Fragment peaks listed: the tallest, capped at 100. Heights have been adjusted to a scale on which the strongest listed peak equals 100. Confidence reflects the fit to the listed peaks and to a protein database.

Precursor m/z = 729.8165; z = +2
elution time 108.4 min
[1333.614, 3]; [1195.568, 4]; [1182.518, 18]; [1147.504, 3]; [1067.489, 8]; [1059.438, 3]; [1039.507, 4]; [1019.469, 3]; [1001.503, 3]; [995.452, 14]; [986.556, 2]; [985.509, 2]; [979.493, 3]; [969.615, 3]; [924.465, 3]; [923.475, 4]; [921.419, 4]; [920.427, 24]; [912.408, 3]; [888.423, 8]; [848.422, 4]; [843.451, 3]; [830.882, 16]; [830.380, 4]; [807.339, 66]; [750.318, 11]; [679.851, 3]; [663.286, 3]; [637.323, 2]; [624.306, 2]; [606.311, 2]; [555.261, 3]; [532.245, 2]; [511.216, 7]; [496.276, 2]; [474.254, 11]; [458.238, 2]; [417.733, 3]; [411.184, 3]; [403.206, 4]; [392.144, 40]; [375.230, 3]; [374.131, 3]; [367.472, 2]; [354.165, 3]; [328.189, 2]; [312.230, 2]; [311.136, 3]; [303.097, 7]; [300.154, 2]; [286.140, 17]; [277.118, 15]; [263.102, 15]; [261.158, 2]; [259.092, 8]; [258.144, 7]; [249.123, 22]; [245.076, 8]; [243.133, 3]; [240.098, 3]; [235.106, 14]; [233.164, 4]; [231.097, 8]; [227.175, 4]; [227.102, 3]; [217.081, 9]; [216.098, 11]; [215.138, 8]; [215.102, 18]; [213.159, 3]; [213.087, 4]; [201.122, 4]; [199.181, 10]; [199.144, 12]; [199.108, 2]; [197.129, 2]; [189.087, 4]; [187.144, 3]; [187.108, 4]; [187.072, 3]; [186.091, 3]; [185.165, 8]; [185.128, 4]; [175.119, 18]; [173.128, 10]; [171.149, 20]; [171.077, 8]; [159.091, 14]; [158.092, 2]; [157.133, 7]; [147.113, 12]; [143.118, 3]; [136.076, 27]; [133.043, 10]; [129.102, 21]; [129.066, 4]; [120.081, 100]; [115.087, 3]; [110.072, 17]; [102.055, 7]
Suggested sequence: FEDFLGSMENNR - very high, 99%
PTMs: none
Chemical formula: C62H91N17O22S
Matched intensity: 40%
Cleavages seen: 9 of 11
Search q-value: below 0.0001
Protein: Spectrin beta chain, erythrocytic (SPTB, P11277)
Position in protein: 1210-1221
Ion assignments:
  102.055 E immonium
  120.081 F immonium
  158.092 y(1)-NH3
  175.119 y(1)
  249.123 a(2)
  258.144 internal-LGS
  277.118 b(2)
  374.131 b(3)-H2O
  392.144 b(3)
  403.206 y(3)
  532.245 y(4)
  663.286 y(5)
  750.318 y(6)
  807.339 y(7)
  920.427 y(8)
  1067.489 y(9)
  1182.518 y(10)

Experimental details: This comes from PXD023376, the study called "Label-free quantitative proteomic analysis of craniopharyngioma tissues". The sample was sourced from Homo sapiens. Label-free proteomic comparison of the two craniopharyngioma subtypes, adamantinomatous (ACP) and papillary (PCP), using frozen tumor tissue. Six ACP and six PCP tumors were each analysed by single-run LC-MS/MS to find subtype-associated protein changes. Sample conditions: material: tumor tissue; clinical group: adamantinomatous craniopharyngioma. Digestion was done with trypsin. How were the spectra acquired? On Q Exactive Plus, using HCD.